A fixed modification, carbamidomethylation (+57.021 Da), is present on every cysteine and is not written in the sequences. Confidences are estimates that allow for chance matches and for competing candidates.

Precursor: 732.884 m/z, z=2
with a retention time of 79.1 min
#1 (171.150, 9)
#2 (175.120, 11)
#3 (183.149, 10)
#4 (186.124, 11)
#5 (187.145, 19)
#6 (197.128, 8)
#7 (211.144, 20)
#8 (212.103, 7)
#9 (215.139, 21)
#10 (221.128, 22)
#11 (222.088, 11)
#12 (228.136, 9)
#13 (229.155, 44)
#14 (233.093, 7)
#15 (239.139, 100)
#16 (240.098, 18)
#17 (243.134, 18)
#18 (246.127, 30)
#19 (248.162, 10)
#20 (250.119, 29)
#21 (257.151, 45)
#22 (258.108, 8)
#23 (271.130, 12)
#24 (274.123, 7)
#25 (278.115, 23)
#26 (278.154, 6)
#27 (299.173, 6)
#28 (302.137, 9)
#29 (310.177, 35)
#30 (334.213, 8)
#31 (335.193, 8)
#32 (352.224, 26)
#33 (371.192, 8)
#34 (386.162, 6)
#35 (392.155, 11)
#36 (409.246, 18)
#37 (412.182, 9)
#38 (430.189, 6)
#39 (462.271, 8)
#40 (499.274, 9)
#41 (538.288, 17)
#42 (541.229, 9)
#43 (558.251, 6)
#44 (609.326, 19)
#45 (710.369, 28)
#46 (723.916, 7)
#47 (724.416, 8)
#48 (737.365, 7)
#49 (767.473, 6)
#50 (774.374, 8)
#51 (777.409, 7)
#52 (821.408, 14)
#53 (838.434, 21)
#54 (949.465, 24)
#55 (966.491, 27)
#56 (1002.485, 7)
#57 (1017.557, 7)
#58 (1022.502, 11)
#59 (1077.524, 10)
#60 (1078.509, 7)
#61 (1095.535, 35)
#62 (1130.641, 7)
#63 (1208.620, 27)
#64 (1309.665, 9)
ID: [+42.0106]-LTLEQQTAEVYK
Confidence: 0.85
Mods: acetylation on the N-terminus
Calculated monoisotopic mass: 1463.7508 Da
Intensity explained: 62%
Backbone bonds with an ion: 10 of 11
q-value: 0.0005
Observed mass: 1463.753 Da
Ion assignments: 239.139 b2-H2O, 257.151 b2, 229.155 a2, 1095.535 y9, 310.177 y2, 710.369 y6, 966.491 y8, 1208.620 y10, 352.224 b3-H2O, 949.465 y8-NH3, 838.434 y7, 215.139 int(TL), 609.326 y5, 187.145 int(TL-CO), 240.098 int(EQ-H2O), 409.246 y3, 243.134 int(LE), 538.288 y4, 821.408 y7-NH3, 1077.524 y9-H2O, 1309.665 y11, 302.137 int(TAE), 499.274 b4, 258.108 int(EQ), 197.128 int(TL-H2O), 371.192 int(LEQ), 1078.509 y9-NH3

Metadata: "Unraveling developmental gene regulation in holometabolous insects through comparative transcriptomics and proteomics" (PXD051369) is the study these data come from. Species: Bombyx mori. Sample conditions: material: whole animal; time: egg, freshly laid (white); stage: egg. The sample was digested using trypsin. Mass spectrometer Orbitrap Exploris 480, fragmentation HCD.